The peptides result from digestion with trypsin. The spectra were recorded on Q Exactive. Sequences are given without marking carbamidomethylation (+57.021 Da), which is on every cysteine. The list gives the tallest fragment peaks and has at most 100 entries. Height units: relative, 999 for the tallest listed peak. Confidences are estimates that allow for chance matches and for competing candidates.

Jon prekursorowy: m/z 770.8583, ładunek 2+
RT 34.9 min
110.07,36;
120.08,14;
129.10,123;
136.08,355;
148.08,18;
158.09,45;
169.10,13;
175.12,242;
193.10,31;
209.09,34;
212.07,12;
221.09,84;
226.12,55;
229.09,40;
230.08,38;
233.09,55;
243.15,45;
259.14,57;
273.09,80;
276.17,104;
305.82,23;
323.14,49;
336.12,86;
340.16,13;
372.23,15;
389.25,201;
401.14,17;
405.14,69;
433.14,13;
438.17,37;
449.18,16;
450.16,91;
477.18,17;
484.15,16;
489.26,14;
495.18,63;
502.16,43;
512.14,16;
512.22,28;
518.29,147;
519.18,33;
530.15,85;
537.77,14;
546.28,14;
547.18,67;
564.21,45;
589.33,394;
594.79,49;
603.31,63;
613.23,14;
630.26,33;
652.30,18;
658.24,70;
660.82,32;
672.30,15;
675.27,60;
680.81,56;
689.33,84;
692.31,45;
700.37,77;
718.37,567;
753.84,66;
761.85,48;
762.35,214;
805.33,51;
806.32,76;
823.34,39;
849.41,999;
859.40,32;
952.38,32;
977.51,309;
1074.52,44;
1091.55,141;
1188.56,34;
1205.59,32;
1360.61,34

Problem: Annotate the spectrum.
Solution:
mz,ion
175.12,y1
276.17,y2
389.25,y3
518.29,y4
589.33,y5
718.37,y6
849.41,y7
977.51,y8
489.26,y8(2+)
1091.55,y9
546.28,y9(2+)
1205.59,y10
603.31,y10(2+)
660.82,y11(2+)
689.33,y12(2+)
221.09,b2
336.12,b3
450.16,b4
564.21,b5
692.31,b6
823.34,b7
952.38,b8
512.22,b9(2+)
158.09,y1-NH3
259.14,y2-NH3
372.23,y3-NH3
700.37,y6-H2O
1074.52,y9-NH3
537.77,y9-NH3(2+)
1188.56,y10-NH3
594.79,y10-NH3(2+)
652.30,y11-NH3(2+)
1360.61,y12-NH3
680.81,y12-NH3(2+)
433.14,b4-NH3
547.18,b5-NH3
675.27,b6-NH3
805.33,b7-H2O
806.32,b7-NH3
193.10,a2
761.85,parent-H2O(2+)
762.35,parent-NH3(2+)
229.09,int(NN)
230.08,int(DN)
243.15,int(NK)
401.14,int(GDNN)
136.08,imm. Y

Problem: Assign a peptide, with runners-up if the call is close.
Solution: YGDNNKMEAELTR
Match confidence: 99%

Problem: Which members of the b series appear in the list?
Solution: b2, b3, b4, b5, b6, b7, b8 and b9.

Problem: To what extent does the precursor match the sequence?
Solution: m/z calculated: 770.8567. Resulting error: +2.1 ppm.

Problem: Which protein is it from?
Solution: 60S ribosomal protein L3, putative (BN1205_068250, B9PMX8), residues 137 to 149.